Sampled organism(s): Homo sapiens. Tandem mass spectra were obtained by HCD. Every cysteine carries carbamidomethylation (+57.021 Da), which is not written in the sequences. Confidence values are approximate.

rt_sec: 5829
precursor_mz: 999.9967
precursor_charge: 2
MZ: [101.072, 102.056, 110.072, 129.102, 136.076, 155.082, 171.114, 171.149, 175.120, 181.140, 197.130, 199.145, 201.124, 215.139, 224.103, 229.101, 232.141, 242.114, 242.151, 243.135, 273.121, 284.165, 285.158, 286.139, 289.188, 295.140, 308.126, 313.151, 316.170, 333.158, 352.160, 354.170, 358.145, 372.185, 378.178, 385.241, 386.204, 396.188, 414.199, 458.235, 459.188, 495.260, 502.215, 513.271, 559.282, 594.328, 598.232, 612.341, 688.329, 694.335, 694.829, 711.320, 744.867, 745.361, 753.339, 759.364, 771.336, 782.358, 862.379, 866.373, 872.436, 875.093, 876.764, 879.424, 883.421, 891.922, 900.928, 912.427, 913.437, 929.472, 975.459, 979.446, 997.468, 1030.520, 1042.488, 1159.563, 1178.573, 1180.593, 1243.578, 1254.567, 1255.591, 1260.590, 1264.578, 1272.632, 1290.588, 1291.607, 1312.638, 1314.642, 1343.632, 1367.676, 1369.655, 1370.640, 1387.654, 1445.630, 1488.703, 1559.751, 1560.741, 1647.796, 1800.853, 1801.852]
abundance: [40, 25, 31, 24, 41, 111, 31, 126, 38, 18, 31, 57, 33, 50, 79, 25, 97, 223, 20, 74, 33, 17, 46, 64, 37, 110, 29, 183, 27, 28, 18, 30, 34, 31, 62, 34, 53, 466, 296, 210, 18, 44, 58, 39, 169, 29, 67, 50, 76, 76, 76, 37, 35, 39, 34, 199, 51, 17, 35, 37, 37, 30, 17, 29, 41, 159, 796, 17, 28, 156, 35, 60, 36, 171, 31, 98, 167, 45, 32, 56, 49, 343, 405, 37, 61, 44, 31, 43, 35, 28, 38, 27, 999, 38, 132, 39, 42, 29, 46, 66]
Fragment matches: 175.120: y1 +R; 232.141: y2 +G; 458.235: y4 +PE; 559.282: y5 +T; 688.329: y6 +E; 759.364: y7 +A; 929.472: y9 +GI; 1030.520: y10 +T; 1159.563: y11 +E; 1290.588: y12 +M; 1387.654: y13 +P; 694.335: y13²⁺; 1488.703: y14 +T; 1559.751: y15 +A; 1800.853: y18 +PGS; 900.928: y18²⁺; 199.145: b2 +VV; 612.341: b7; 1369.655: y13-H2O; 1370.640: y13-NH3; 891.922: y18-H2O²⁺; 594.328: b7-H2O; 171.149: a2; 155.082: internal-PG; 171.114: internal-GI; 197.130: internal-VP; 224.103: internal-PGS-H2O; 229.101: internal-PM; 242.114: internal-PGS; 242.151: internal-GIA; 313.151: internal-PGSA; 358.145: internal-PME; 414.199: internal-PGSAT; 102.056: immonium E; 1801.852: y18 iso1
Plausible peptides:
  VVPGSATPMETGIAETPEGR (0.99)
Molecular formula: C84H139N23O31S | Theoretical neutral mass: 1997.9728 Da | Precursor error: +3.0 ppm | Intensity explained: 57% | Cleavages seen: 14 of 19 | From protein: Lysine-specific histone demethylase 1A (KDM1A, O60341) | Residues whose order the peaks leave open: P3-S5, G12-I13, P17-E18